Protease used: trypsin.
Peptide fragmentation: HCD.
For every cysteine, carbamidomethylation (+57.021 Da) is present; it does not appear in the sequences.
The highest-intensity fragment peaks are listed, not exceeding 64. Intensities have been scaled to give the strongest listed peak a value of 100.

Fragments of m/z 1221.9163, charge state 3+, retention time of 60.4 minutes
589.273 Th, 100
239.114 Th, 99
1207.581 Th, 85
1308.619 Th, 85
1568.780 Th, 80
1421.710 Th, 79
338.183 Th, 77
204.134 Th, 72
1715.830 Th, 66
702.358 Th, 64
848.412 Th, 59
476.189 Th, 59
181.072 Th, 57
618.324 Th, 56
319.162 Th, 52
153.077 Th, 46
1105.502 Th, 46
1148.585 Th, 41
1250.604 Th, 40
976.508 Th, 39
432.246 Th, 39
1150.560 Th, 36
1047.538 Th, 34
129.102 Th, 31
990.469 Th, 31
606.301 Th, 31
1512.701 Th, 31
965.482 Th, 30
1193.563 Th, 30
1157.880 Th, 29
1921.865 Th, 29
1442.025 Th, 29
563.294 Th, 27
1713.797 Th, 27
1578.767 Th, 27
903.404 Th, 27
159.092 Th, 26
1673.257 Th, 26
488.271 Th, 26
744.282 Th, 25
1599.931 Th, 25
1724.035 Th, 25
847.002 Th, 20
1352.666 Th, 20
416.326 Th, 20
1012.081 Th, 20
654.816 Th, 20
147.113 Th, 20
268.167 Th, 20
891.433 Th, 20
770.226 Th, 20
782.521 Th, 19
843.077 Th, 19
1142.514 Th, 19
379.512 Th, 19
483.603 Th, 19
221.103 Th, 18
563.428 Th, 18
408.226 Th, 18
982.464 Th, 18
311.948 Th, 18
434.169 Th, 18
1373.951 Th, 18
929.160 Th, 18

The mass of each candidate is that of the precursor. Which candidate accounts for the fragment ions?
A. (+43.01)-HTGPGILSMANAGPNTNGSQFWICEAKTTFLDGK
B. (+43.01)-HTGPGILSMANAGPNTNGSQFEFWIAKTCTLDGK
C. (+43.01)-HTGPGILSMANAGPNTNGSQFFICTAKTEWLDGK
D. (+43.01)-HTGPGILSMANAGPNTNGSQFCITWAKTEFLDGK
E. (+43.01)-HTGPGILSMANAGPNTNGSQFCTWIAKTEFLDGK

Answer: C

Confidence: 99%
Peak labels: {"y1": 147.113, "y2": 204.134, "y3": 319.162, "y4": 432.246, "y5": 618.324, "y7": 848.412, "y8": 976.508, "y9": 1047.538, "y10": 1148.585, "y11": 1308.619, "y11^2": 654.816, "y12": 1421.710, "y13": 1568.780, "y14": 1715.830, "y21^2": 1207.581, "b1": 181.072, "b6": 606.301, "b12": 1193.563, "b13": 1250.604, "y1-H2O": 129.102, "y12-H2O^2": 702.358, "b10-H2O": 990.469, "b11-NH3": 1105.502, "a1": 153.077, "internal PGI": 268.167, "internal FFI": 408.226, "immonium W": 159.092}